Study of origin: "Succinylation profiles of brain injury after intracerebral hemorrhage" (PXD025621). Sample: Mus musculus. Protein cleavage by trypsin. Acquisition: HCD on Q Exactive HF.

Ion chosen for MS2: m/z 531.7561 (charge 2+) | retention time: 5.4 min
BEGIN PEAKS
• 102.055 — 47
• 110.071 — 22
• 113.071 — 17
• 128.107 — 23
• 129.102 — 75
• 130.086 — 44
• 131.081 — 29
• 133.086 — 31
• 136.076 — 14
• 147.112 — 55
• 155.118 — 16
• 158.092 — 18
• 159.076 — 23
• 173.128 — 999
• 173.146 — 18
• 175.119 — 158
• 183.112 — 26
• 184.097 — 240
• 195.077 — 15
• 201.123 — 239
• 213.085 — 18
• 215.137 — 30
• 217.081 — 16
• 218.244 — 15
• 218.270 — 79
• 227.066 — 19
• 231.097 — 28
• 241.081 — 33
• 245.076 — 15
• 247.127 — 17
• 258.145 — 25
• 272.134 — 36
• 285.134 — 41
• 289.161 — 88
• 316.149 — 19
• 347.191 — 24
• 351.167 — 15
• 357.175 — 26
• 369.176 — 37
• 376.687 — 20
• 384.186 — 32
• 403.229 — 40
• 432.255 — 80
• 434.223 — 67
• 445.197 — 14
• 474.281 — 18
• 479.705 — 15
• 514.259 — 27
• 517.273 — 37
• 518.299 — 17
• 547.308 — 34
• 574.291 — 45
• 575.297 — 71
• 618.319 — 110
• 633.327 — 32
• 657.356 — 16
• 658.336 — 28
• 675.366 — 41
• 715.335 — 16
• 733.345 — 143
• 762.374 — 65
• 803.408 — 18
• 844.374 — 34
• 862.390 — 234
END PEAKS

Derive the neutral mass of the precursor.
1061.498 Da = 2 × (m/z − 1.00728).

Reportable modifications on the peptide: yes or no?
Yes - succinylation on K6.

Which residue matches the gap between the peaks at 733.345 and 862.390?
The gap comes to 129.045. The residue that fits is glutamate (E), residue mass 129.043.

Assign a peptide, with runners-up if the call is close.
SLEDTK[Succinyl]NR
Est. probability: 0.99
Alternatives: -

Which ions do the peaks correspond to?
  173.128 a2+
  201.123 b2+
  862.390 y6+
  175.119 y1+
  733.345 y5+
  618.319 y4+
  289.161 y2+
  102.055 E immonium
  517.273 y3+
  272.134 y2-NH3+
  844.374 y6-H2O+
  183.112 b2-H2O+
  227.066 ED-H2O internal
  158.092 y1-NH3+
  217.081 DT internal
  715.335 y5-H2O+
  245.076 ED internal
  445.197 b4+

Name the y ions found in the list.
y1, y2, y3, y4, y5 and y6.

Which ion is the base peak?
For m/z 173.128, the assignment is a2+: the first 2 residues (SL), charge 1+, minus CO.

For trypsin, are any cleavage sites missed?
Zero missed sites.